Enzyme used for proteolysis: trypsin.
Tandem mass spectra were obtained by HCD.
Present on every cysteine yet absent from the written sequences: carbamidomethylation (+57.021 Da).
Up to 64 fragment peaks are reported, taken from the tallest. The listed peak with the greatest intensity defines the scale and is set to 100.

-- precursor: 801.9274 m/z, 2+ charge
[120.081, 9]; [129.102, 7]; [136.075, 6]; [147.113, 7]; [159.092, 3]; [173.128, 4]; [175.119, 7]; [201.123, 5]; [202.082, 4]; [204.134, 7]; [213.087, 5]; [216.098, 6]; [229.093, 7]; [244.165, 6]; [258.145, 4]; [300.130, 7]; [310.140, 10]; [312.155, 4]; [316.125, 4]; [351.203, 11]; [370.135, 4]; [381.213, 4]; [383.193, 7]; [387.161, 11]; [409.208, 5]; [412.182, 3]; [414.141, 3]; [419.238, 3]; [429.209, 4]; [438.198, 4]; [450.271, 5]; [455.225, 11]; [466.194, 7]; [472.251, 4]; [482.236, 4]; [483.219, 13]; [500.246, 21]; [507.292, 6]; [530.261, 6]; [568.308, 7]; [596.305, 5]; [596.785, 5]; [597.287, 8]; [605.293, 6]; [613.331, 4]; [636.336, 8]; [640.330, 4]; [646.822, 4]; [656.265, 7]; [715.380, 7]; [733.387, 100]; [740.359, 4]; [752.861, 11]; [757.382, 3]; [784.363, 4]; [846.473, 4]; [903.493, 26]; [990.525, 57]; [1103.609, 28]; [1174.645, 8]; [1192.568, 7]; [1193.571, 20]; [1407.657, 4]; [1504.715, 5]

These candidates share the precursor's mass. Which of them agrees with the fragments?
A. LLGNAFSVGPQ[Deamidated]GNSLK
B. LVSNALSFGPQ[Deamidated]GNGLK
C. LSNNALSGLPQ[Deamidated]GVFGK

C.

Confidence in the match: almost certain
Peak labels: 147.113 y1 | 204.134 y2 | 351.203 y3 | 450.271 y4 | 507.292 y5 | 636.336 y6 | 733.387 y7 | 846.473 y8 | 903.493 y9 | 990.525 y10 | 1103.609 y11 | 1174.645 y12 | 201.123 b2 | 429.209 b4 | 500.246 b5 | 613.331 b6 | 757.382 b8 | 129.102 y1-H2O | 412.182 b4-NH3 | 482.236 b5-H2O | 483.219 b5-NH3 | 596.305 b6-NH3 | 740.359 b8-NH3 | 173.128 a2 | 472.251 a5 | 202.082 int(SN) | 229.093 int(NN) | 258.145 int(LSG) | 300.130 int(NNA) | 316.125 int(SNN) | 383.193 int(PQ[Deamidated]GV) | 387.161 int(SNNA) | 530.261 int(PQ[Deamidated]GVF) | 120.081 imm F